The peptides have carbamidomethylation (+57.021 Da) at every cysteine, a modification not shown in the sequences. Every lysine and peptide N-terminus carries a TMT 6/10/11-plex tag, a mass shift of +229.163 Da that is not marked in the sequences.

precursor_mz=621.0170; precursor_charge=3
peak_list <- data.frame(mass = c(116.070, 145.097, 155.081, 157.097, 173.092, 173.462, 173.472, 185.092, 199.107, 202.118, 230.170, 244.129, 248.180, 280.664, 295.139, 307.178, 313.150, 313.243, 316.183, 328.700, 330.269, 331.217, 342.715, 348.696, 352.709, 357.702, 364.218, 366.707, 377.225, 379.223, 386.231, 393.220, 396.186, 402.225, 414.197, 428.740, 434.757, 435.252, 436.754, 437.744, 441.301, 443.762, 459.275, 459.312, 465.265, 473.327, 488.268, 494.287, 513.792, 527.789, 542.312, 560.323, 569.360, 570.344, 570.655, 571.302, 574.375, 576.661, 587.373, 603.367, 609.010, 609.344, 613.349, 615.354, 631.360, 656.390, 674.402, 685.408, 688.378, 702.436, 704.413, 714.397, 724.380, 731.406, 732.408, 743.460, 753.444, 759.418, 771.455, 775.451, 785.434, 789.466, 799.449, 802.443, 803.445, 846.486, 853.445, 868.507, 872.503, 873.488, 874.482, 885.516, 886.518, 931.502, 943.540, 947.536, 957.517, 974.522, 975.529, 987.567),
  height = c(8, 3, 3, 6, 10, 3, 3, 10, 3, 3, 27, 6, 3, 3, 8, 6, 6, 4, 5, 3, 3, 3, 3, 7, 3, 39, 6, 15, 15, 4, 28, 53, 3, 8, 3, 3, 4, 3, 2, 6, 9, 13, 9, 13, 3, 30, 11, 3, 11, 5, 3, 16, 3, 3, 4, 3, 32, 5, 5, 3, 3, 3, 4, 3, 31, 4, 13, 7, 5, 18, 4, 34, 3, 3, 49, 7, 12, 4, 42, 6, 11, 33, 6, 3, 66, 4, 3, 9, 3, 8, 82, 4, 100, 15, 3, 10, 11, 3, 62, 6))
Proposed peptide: TQTATAATPSQTKP (99%)
PTMs: only the fixed ones
Molecular formula: C74[13C]8H139N19[15N]2O27
Matched intensity: 73%
Backbone bonds with an ion: 13 of 13
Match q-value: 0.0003
Organism: Chaetomium thermophilum
Observed mass: 1860.029 Da
Order taken from the database: none
Explained peaks:
116.070	y1
473.327	y2
574.375	y3
702.436	y4
789.466	y5
886.518	y6
443.762	y6++
987.567	y7
494.287	y7++
331.217	b1
459.275	b2
560.323	b3
631.360	b4
732.408	b5
803.445	b6
874.482	b7
975.529	b8
873.488	b13++
685.408	y4-NH3
342.715	y4-H2O++
771.455	y5-H2O
386.231	y5-H2O++
868.507	y6-H2O
434.757	y6-H2O++
435.252	y6-NH3++
542.312	b3-H2O
613.349	b4-H2O
714.397	b5-H2O
785.434	b6-H2O
957.517	b8-H2O
603.367	a4
704.413	a5
775.451	a6
846.486	a7
947.536	a8
145.097	TA-CO internal
155.081	TA-H2O internal
157.097	PS-CO internal
173.092	TA internal
185.092	PS internal
199.107	TP internal
244.129	ATA internal
295.139	PSQ-H2O internal
313.150	PSQ internal
414.197	TPSQ internal
441.301	TK-H2O internal
459.312	TK internal
569.360	QTK-H2O internal
587.373	QTK internal
674.402	SQTK internal
230.170	cleaved tag

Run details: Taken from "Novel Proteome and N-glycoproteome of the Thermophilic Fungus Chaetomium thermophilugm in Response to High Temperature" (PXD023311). Organism(s): Thermochaetoides thermophila. Protease used: trypsin. Fragmentation was carried out by HCD, with Q Exactive Plus as the instrument.